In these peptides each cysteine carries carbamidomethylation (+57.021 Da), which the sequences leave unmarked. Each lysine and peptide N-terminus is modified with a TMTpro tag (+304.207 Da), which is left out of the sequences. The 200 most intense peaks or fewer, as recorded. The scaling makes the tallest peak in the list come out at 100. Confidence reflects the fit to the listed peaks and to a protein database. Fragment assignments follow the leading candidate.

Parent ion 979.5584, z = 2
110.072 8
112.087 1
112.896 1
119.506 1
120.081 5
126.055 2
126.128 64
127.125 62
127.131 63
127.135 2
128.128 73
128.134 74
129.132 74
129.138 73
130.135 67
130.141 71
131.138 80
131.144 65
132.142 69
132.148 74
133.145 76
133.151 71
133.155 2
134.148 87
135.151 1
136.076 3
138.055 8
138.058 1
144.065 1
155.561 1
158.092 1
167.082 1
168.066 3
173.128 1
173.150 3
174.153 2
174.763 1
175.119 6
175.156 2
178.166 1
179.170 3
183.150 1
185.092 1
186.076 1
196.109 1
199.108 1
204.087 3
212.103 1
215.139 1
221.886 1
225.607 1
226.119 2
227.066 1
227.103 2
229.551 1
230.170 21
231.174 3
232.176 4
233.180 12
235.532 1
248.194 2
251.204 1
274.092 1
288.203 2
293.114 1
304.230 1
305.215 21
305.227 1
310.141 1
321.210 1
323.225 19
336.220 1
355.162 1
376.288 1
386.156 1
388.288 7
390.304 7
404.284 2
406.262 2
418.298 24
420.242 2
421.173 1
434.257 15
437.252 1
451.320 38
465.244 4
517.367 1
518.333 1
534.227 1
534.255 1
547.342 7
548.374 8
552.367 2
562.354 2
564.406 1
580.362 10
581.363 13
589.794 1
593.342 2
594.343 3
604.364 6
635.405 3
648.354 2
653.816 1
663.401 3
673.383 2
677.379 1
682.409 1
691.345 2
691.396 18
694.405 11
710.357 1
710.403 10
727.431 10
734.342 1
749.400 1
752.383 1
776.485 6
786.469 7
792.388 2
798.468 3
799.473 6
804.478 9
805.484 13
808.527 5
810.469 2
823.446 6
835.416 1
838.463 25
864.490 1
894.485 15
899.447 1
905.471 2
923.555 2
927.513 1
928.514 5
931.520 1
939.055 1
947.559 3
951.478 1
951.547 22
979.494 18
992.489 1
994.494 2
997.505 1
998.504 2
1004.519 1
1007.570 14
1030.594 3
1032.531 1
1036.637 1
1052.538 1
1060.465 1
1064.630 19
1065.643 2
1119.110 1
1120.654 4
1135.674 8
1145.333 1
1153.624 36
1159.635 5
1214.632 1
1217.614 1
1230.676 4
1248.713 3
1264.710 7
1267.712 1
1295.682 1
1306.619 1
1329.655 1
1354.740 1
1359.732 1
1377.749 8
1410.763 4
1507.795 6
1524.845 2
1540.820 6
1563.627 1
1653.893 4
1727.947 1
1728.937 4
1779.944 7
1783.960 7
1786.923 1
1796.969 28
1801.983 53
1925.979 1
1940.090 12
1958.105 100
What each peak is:
- reporter, 126.128
- reporter, 127.125
- reporter, 127.131
- reporter, 127.135
- reporter, 128.128
- reporter, 128.134
- reporter, 129.132
- reporter, 129.138
- reporter, 130.135
- reporter, 130.141
- reporter, 131.138
- reporter, 131.144
- reporter, 132.142
- reporter, 132.148
- reporter, 133.145
- reporter, 133.151
- reporter, 133.155
- reporter, 134.148
- reporter, 135.151
- imm Y, 136.076
- whole tag, 305.215
- a1, 390.304
- b1, 418.298
- internal YEQ, 421.173
- y1, 451.320
- internal YEQI, 534.255
- y2-H2O, 562.354
- y2, 580.362
- b2, 581.363
- y3-NH3, 677.379
- a3, 682.409
- y3, 694.405
- b3, 710.403
- a4, 810.469
- y4, 823.446
- b4, 838.463
- y5, 894.485
- a5, 923.555
- b5, 951.547
- y6, 1007.570
- a6, 1036.637
- b6, 1064.630
- y7, 1120.654
- b7, 1135.674
- y8, 1248.713
- b8, 1264.710
- y9-H2O, 1359.732
- y9, 1377.749
- b10, 1507.795
- y10, 1540.820
- precursor, 1958.105
Candidate: LYEQIIAENEK
Probability correct: 99%
Mods: only the fixed ones
Elemental formula: C76[13C]14H146N16[15N]4O27
Calculated mass: 1957.1017 Da
Precursor mass error: +0.3 ppm
Share of listed intensity explained: 74%
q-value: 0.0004
Source protein: Protein phosphatase 1 regulatory subunit (PPP1R12A, A0A9F5JCV6)
Residues: 966-976
Taxon: Python bivittatus
Neutral mass: 1957.102 Da

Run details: Biological source: Python bivittatus. The sample: material: heart ventricle tissue; mixed: pooled feeding timepoints (TMT multiplex). Digested with trypsin. Instrument: Q Exactive HF-X. Note that fragments of known charge are reported as if singly charged.